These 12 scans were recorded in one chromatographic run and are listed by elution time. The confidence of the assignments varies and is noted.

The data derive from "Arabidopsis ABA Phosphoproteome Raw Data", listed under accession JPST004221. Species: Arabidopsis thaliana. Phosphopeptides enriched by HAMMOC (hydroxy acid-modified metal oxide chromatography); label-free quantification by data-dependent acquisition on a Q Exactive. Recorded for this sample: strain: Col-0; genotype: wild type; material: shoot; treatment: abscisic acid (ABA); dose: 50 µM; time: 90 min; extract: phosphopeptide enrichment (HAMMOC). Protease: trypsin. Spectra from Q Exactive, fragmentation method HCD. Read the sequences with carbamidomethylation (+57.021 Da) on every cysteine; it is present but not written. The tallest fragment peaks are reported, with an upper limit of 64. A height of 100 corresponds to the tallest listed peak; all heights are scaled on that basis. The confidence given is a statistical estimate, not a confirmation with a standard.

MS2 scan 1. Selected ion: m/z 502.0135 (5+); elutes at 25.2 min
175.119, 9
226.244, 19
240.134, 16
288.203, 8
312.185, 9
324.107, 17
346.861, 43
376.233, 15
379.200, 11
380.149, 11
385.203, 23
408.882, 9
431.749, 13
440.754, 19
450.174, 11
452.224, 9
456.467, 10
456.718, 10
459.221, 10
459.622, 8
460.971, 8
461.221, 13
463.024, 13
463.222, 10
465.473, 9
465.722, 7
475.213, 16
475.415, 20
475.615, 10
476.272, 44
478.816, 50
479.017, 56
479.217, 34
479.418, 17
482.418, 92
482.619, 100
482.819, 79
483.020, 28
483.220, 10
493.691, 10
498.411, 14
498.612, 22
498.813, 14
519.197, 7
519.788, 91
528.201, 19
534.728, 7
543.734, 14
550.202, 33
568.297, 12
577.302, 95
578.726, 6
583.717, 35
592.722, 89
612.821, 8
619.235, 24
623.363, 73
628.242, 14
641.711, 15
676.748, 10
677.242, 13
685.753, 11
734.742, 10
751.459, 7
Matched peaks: 175.12 y(1); 288.20 y(2); 623.36 y(5); 312.19 y(5)^2; 751.46 y(6); 376.23 y(6)^2; 440.75 y(7)^2; 476.27 y(8)^2; 519.79 y(9)^2; 346.86 y(9)^3; 577.30 y(10)^2; 385.20 y(10)^3; 612.82 y(11)^2; 408.88 y(11)^3; 324.11 b(2); 550.20 b(4); 450.17 b(7)^2; 493.69 b(8)^2; 641.71 b(10)^2; 734.74 b(12)^2; 431.75 y(7)-H2O^2; 568.30 y(10)-H2O^2; 452.22 b(4)-H3PO4; 528.20 b(9)-H3PO4^2; 592.72 b(10)-H3PO4^2; 628.24 b(11)-H3PO4^2; 685.75 b(12)-H3PO4^2; 482.42 prec-H3PO4^5; 498.41 prec-H2O^5; 498.61 prec-NH3^5; 482.62 prec-H3PO4^5 iso1; 482.82 prec-H3PO4^5 iso2; 483.02 prec-H3PO4^5 iso3; 498.81 prec-NH3^5 iso1
Best hit: RS(+79.97)PEPHDSS(+79.97)EADSAEKPTHIR
Chance of being right: 65%
Lower-ranked matches: RS(+79.97)PEPHDS(+79.97)SEADSAEKPTHIR, 30%
Positional isomers that this scan does not fully resolve.

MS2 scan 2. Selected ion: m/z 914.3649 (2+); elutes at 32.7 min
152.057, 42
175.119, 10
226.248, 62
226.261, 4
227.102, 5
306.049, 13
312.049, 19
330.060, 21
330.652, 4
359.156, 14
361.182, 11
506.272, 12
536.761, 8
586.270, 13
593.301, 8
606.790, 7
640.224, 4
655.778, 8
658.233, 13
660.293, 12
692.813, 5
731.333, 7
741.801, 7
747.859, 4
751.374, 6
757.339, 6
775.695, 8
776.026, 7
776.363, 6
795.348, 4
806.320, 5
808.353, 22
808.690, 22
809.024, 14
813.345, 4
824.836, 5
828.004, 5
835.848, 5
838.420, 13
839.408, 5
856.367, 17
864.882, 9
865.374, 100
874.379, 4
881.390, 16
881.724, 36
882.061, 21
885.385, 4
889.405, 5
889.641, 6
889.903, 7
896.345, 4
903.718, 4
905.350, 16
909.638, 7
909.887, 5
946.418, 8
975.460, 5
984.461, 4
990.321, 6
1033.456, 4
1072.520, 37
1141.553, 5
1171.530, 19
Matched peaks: 175.12 y(1); 506.27 y(4); 593.30 y(5); 751.37 y(7); 975.46 y(9); 1072.52 y(10); 536.76 y(10)^2; 655.78 y(12)^2; 741.80 y(14)^2; 806.32 y(15)^2; 990.32 b(9); 606.79 y(12)-H3PO4^2; 692.81 y(14)-H3PO4^2; 757.34 y(15)-H3PO4^2; 658.23 b(7)-H3PO4; 865.37 prec-H3PO4^2; 905.35 prec-H2O^2
Best hit: SEEGDGT(+79.97)PHSSASPFSR
Chance of being right: 99%

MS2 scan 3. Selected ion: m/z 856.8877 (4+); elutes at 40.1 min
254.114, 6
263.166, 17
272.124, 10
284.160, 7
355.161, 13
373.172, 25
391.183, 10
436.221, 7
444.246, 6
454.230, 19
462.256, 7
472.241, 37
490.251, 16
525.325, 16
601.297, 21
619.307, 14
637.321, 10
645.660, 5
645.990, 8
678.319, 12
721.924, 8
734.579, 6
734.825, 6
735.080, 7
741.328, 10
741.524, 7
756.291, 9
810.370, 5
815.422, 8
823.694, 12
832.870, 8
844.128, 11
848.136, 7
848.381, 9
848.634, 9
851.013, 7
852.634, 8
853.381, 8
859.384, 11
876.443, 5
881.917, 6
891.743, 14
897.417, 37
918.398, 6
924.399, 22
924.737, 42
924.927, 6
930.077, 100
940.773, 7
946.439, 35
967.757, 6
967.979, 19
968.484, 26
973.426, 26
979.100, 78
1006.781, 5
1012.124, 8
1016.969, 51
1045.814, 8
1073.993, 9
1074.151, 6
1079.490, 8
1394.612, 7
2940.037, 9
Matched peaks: 525.33 y(4); 263.17 y(4)^2; 924.93 y(16)^2; 1016.97 y(18)^2; 678.32 y(18)^3; 1073.99 y(19)^2; 859.38 y(23)^3; 1394.61 y(25)^2; 930.08 y(25)^3; 979.10 y(26)^3; 1012.12 y(27)^3; 1045.81 y(28)^3; 1079.49 y(29)^3; 391.18 b(4); 490.25 b(5); 637.32 b(6); 967.98 y(18)-H3PO4^2; 272.12 b(3)-H2O; 373.17 b(4)-H2O; 472.24 b(5)-H2O; 619.31 b(6)-H2O; 462.26 a(5); 852.63 prec-NH3^4; 968.48 y(18)-H3PO4^2 iso1
Best hit: TSTTVFPDNSNNNPSSSSAQQRPNNSS(+79.97)PPRR
Chance of being right: 35%
Lower-ranked matches: TSTTVFPDNSNNNPSSSS(+79.97)AQQRPNNSSPPRR, 15%; TSTTVFPDNSNNNPSS(+79.97)SSAQQRPNNSSPPRR, 15%; TSTTVFPDNSNNNPSSS(+79.97)SAQQRPNNSSPPRR, 15%
Positional isomers that this scan does not fully resolve.

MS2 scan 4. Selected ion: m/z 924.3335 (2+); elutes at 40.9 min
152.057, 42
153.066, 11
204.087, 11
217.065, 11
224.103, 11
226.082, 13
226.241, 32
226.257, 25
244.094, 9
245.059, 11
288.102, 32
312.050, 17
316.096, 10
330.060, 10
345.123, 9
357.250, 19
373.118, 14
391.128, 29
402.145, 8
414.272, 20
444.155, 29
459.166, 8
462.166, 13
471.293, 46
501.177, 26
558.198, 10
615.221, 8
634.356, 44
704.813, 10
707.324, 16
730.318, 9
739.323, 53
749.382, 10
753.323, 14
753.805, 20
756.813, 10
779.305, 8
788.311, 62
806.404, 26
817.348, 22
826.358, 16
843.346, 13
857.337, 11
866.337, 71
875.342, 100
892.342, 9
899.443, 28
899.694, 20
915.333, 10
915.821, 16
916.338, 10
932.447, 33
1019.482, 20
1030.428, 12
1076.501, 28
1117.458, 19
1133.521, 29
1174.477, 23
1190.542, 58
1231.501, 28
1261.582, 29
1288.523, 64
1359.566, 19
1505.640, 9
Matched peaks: 357.25 y(3); 414.27 y(4); 471.29 y(5); 634.36 y(6); 749.38 y(7); 806.40 y(8); 1030.43 y(10); 1117.46 y(11); 1174.48 y(12); 1231.50 y(13); 1288.52 y(14); 1359.57 y(15); 753.81 y(16)^2; 932.45 y(10)-H3PO4; 1019.48 y(11)-H3PO4; 1076.50 y(12)-H3PO4; 1133.52 y(13)-H3PO4; 1190.54 y(14)-H3PO4; 1261.58 y(15)-H3PO4; 704.81 y(16)-H3PO4^2; 788.31 y(17)-H3PO4^2; 244.09 b(3)-H3PO4; 391.13 b(4)-H3PO4; 462.17 b(5)-H3PO4; 875.34 prec-H3PO4^2; 915.33 prec-H2O^2; 915.82 prec-NH3^2
Best hit: SSS(+79.97)M(+15.99)AGGGSGS(+79.97)GDYGGPIK
Chance of being right: 80%
Lower-ranked matches: SS(+79.97)SM(+15.99)AGGGSGS(+79.97)GDYGGPIK, 10%; S(+79.97)SSM(+15.99)AGGGSGS(+79.97)GDYGGPIK, 5%
Positional isomers that this scan does not fully resolve.

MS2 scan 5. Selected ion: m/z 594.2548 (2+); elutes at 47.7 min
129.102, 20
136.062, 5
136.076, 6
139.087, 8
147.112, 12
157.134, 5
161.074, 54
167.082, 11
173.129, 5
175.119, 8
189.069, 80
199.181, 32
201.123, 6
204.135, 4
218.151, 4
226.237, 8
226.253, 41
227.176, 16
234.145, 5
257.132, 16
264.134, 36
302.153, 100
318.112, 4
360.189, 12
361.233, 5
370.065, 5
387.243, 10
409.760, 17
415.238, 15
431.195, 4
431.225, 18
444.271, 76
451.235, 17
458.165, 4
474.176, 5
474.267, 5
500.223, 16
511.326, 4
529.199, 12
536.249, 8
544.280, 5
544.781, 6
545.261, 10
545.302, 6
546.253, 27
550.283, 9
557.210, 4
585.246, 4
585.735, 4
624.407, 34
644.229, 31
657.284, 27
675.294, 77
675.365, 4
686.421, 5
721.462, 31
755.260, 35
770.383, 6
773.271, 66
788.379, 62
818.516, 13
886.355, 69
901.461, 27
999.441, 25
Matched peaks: 147.11 y(1); 234.15 y(2); 458.17 y(4); 529.20 y(5); 644.23 y(6); 773.27 y(7); 886.36 y(8); 999.44 y(9); 500.22 y(9)^2; 189.07 b(2); 302.15 b(3); 415.24 b(4); 544.28 b(5); 129.10 y(1)-H2O; 360.19 y(4)-H3PO4; 431.23 y(5)-H3PO4; 546.25 y(6)-H3PO4; 675.29 y(7)-H3PO4; 755.26 y(7)-H2O; 788.38 y(8)-H3PO4; 901.46 y(9)-H3PO4; 451.24 y(9)-H3PO4^2; 161.07 a(2); 387.24 a(4); 545.26 prec-H3PO4^2; 585.25 prec-H2O^2; 585.74 prec-NH3^2; 199.18 LI-CO internal; 227.18 LI internal
Best hit: GMLIEDAGS(+79.97)SK
Chance of being right: 85%
Lower-ranked matches: GMLIEDAGSS(+79.97)K, 10%
Positional isomers that this scan does not fully resolve.

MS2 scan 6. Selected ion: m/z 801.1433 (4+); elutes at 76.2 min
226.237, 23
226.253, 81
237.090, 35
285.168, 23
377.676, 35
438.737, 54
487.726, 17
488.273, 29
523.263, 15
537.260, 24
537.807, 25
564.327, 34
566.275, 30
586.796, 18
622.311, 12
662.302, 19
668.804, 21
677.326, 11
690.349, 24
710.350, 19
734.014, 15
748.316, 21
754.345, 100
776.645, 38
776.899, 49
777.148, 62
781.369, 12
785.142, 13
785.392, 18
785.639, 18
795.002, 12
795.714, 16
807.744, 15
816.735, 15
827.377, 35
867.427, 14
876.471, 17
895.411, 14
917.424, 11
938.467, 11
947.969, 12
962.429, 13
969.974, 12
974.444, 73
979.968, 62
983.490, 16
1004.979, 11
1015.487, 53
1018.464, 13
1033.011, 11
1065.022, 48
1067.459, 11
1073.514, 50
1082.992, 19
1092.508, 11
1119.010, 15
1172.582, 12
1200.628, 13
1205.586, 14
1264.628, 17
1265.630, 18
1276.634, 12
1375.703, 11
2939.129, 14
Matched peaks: 754.35 y(6); 377.68 y(6)^2; 867.43 y(7); 938.47 y(8); 1264.63 y(12); 979.97 y(18)^2; 1015.49 y(19)^2; 677.33 y(19)^3; 1065.02 y(20)^2; 710.35 y(20)^3; 285.17 b(2); 662.30 b(5); 917.42 b(8); 974.44 b(9); 487.73 b(9)^2; 1073.51 b(10); 537.26 b(10)^2; 1172.58 b(11); 586.80 b(11)^2; 622.31 b(12)^2; 816.74 b(24)^3; 690.35 y(6)-CH4SO; 1200.63 y(12)-CH4SO; 1375.70 y(13)-NH3; 947.97 y(18)-CH4SO^2; 983.49 y(19)-CH4SO^2; 564.33 b(5)-H3PO4; 876.47 b(9)-H3PO4; 438.74 b(9)-H3PO4^2; 488.27 b(10)-H3PO4^2; 537.81 b(11)-H3PO4^2; 776.65 prec-H3PO4^4; 785.14 prec-CH4SO^4; 776.90 prec-H3PO4^4 iso1; 777.15 prec-H3PO4^4 iso2; 785.39 prec-CH4SO^4 iso1; 785.64 prec-CH4SO^4 iso2; 1265.63 y(12) iso1
Best hit: RQPS(+79.97)LPSAGVVAGENEHKPASAALPTDFM(+15.99)K
Chance of being right: 90%

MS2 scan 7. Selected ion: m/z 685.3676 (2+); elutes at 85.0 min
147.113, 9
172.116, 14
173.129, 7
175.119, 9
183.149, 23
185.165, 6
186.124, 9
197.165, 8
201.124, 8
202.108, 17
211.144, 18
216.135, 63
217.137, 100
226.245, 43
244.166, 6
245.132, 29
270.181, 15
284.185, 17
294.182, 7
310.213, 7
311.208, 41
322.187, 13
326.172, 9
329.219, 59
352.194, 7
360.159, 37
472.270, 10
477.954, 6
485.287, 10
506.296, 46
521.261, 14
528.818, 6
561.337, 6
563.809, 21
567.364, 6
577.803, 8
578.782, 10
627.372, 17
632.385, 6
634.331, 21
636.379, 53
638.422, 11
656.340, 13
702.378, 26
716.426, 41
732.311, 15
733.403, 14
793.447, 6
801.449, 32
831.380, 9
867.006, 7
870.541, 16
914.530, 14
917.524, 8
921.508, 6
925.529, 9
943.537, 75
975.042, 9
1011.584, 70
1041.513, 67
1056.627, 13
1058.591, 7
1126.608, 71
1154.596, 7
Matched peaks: 175.12 y(1); 322.19 y(2); 732.31 y(6); 831.38 y(7); 1041.51 y(9); 521.26 y(9)^2; 1154.60 y(10); 577.80 y(10)^2; 216.14 b(2); 329.22 b(3); 638.42 b(6); 634.33 y(6)-H3PO4; 733.40 y(7)-H3PO4; 943.54 y(9)-H3PO4; 472.27 y(9)-H3PO4^2; 1056.63 y(10)-H3PO4; 528.82 y(10)-H3PO4^2; 311.21 b(3)-H2O; 636.38 prec-H3PO4^2; 270.18 LVG internal; 310.21 PLV internal
Best hit: SKLPLVGVSS(+79.97)FR
Chance of being right: 70%
Lower-ranked matches: SKLPLVGVS(+79.97)SFR, 30%
Positional isomers that this scan does not fully resolve.

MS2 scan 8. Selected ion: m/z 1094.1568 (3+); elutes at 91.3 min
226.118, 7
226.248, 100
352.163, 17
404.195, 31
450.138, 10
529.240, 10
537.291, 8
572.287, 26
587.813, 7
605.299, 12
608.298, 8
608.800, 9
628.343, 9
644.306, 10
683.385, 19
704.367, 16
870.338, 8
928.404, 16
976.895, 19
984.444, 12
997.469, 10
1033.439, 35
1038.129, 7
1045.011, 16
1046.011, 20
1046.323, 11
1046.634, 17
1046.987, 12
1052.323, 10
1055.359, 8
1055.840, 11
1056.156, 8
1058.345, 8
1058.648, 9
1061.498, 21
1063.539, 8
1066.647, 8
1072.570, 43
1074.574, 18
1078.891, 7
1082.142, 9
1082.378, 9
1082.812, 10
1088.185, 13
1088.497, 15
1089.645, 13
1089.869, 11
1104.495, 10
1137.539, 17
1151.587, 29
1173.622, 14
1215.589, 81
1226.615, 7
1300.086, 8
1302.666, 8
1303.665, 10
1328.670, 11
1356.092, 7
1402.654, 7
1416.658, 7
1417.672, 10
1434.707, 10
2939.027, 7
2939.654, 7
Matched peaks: 404.20 y(3); 572.29 y(5); 1215.59 y(11); 608.30 y(11)^2; 1328.67 y(12); 1038.13 y(29)^3; 226.12 b(3); 450.14 b(5); 870.34 b(17)^2; 976.90 b(19)^2; 1033.44 b(20)^2; 1151.59 y(11)-CH4SO; 352.16 b(5)-H3PO4; 984.44 b(20)-H3PO4^2; 1061.50 prec-H3PO4^3; 644.31 PM(+15.99)GTLQ internal; 608.80 y(11)^2 iso1
Best hit: APGGS(+79.97)PTYSTGSSAHWDNVIPM(+15.99)GTLQPAPCK
Chance of being right: 55%

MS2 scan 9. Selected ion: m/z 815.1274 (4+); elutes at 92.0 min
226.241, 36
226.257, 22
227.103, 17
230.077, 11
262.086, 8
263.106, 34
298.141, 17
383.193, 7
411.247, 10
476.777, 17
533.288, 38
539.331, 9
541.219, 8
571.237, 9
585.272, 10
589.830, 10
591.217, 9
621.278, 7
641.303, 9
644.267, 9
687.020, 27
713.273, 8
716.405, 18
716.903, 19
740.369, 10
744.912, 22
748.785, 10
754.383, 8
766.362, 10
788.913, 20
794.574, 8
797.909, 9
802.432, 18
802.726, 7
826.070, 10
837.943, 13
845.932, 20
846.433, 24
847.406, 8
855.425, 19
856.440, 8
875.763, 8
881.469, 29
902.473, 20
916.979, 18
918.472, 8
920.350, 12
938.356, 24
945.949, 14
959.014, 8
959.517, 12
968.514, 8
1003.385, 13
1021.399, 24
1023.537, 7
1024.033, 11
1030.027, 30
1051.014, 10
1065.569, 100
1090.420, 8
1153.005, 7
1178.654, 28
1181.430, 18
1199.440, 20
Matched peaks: 411.25 y(3); 641.30 y(5); 754.38 y(6); 855.43 y(7); 968.51 y(8); 1065.57 y(9); 533.29 y(9)^2; 1178.65 y(10); 589.83 y(10)^2; 716.41 y(13)^2; 744.91 y(14)^2; 802.43 y(15)^2; 837.94 y(16)^2; 881.47 y(17)^2; 916.98 y(18)^2; 1030.03 y(20)^2; 687.02 y(20)^3; 740.37 y(21)^3; 938.36 b(8); 1199.44 b(10); 713.27 b(12)^2; 748.79 b(13)^2; 644.27 b(6)-H3PO4; 920.35 b(8)-H2O; 1021.40 b(9)-H2O; 1181.43 b(10)-H2O; 591.22 b(10)-H2O^2; 227.10 PE internal; 262.09 TC internal; 298.14 PEA internal; 571.24 PEASAD internal; 716.90 y(13)^2 iso1
Best hit: ESDRSS(+79.97)PVTCPEASADGPGVLPITIDDHVR
Chance of being right: 65%
Lower-ranked matches: ESDRS(+79.97)SPVTCPEASADGPGVLPITIDDHVR, 15%; ES(+79.97)DRSSPVTCPEASADGPGVLPITIDDHVR, 15%
Positional isomers that this scan does not fully resolve.

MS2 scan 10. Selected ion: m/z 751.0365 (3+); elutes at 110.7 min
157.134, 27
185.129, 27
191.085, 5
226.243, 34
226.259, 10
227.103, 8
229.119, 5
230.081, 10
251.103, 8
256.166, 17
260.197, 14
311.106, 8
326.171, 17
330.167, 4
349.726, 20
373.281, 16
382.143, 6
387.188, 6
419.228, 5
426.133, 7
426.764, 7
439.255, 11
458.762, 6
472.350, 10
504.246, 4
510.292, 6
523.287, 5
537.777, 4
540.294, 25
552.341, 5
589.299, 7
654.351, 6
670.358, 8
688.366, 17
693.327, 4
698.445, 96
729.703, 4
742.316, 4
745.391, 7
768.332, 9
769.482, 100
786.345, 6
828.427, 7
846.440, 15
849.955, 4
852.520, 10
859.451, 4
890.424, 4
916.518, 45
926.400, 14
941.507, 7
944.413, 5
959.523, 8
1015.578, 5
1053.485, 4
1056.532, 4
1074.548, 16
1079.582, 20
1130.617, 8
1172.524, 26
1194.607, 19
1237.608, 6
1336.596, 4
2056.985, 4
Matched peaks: 260.20 y(2); 373.28 y(3); 472.35 y(4); 698.45 y(6); 349.73 y(6)^2; 769.48 y(7); 916.52 y(8); 458.76 y(8)^2; 1079.58 y(9); 540.29 y(9)^2; 1194.61 y(10); 654.35 y(11)^2; 185.13 b(2); 256.17 b(3); 419.23 b(4); 786.35 b(7); 944.41 b(9); 1172.52 b(11); 852.52 y(8)-CH4SO; 426.76 y(8)-CH4SO^2; 1015.58 y(9)-CH4SO; 1130.62 y(10)-CH4SO; 589.30 b(6)-H3PO4; 688.37 b(7)-H3PO4; 768.33 b(7)-H2O; 745.39 b(8)-H3PO4; 846.44 b(9)-H3PO4; 926.40 b(9)-H2O; 959.52 b(10)-H3PO4; 1074.55 b(11)-H3PO4; 1237.61 b(12)-H3PO4; 157.13 a(2); 729.70 prec-CH4SO^3; 227.10 PE internal; 229.12 LD internal; 311.11 YM(+15.99) internal; 326.17 PEV internal; 330.17 TLD internal; 382.14 YM(+15.99)A internal; 387.19 GTLD internal; 426.13 DYM(+15.99) internal; 439.26 PEVL internal; 552.34 PEVLL internal
Best hit: ALAYS(+79.97)TVGTLDYM(+15.99)APEVLLK
Chance of being right: 80%
Lower-ranked matches: ALAYST(+79.97)VGTLDYM(+15.99)APEVLLK, 15%
Positional isomers that this scan does not fully resolve.

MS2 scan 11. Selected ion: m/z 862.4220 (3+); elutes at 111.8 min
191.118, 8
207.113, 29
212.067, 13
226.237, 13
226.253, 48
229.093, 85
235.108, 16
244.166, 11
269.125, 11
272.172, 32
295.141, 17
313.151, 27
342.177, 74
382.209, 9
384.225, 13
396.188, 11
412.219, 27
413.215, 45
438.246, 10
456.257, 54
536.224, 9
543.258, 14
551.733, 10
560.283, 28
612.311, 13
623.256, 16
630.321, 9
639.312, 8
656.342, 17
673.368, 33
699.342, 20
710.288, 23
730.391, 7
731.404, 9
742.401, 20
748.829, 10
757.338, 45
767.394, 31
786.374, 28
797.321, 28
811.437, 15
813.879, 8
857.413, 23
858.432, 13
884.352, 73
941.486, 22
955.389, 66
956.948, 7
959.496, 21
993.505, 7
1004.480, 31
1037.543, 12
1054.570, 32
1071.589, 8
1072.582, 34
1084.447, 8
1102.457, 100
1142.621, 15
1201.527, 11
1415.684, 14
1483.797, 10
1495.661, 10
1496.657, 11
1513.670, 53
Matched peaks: 272.17 y(2); 456.26 y(4); 623.26 y(5); 710.29 y(6); 797.32 y(7); 884.35 y(8); 955.39 y(9); 1102.46 y(10); 551.73 y(10)^2; 1201.53 y(11); 1513.67 y(14); 757.34 y(14)^2; 813.88 y(15)^2; 956.95 y(18)^2; 229.09 b(2); 342.18 b(3); 413.22 b(4); 560.28 b(5); 673.37 b(6); 730.39 b(7); 959.50 b(9); 1072.58 b(10); 1483.80 b(14); 438.25 y(4)-H2O; 612.31 y(6)-H3PO4; 699.34 y(7)-H3PO4; 786.37 y(8)-H3PO4; 857.41 y(9)-H3PO4; 1004.48 y(10)-H3PO4; 1084.45 y(10)-H2O; 1415.68 y(14)-H3PO4; 1495.66 y(14)-H2O; 1496.66 y(14)-NH3; 748.83 y(14)-NH3^2; 212.07 b(2)-NH3; 396.19 b(4)-NH3; 543.26 b(5)-NH3; 656.34 b(6)-NH3; 941.49 b(9)-H2O; 1054.57 b(10)-H2O; 295.14 PTN-H2O internal; 313.15 PTN internal; 412.22 PTNV internal; 630.32 PTNVFA internal
Best hit: NNIAFLGQTLPTNVFASSSS(+79.97)PSPR
Chance of being right: 60%
Lower-ranked matches: NNIAFLGQTLPTNVFASSSSPS(+79.97)PR, 40%
Positional isomers that this scan does not fully resolve.

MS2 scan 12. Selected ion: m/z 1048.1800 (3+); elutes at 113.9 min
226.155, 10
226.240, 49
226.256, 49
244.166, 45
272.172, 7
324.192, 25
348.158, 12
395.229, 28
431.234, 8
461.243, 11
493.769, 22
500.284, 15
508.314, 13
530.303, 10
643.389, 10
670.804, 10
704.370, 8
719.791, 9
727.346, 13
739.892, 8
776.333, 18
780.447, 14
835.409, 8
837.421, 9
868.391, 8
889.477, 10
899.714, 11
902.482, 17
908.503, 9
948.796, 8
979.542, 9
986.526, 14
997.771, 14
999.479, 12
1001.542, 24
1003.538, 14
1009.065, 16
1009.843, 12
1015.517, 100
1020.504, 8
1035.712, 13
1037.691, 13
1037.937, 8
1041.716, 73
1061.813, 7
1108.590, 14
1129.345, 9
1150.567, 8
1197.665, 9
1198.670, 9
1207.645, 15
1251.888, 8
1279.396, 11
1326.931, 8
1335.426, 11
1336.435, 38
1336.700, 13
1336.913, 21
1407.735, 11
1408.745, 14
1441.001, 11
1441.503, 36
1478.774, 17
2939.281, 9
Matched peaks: 431.23 y(4); 530.30 y(5); 643.39 y(6); 780.45 y(7); 908.50 y(8); 979.54 y(9); 1108.59 y(10); 1207.65 y(11); 1336.70 y(12); 1407.74 y(13); 704.37 y(13)^2; 1478.77 y(14); 739.89 y(14)^2; 719.79 b(12)^2; 776.33 b(13)^2; 868.39 b(15)^2; 670.80 b(12)-H3PO4^2; 727.35 b(13)-H3PO4^2; 1015.52 prec-H3PO4^3; 1408.75 y(13) iso1
Best hit: (+42.01)-MESNRGQGS(+79.97)IQQLLAAEVEAQHIVNAAR
Chance of being right: 50%
Lower-ranked matches: (+42.01)-MES(+79.97)NRGQGSIQQLLAAEVEAQHIVNAAR, 40%
Positional isomers that this scan does not fully resolve.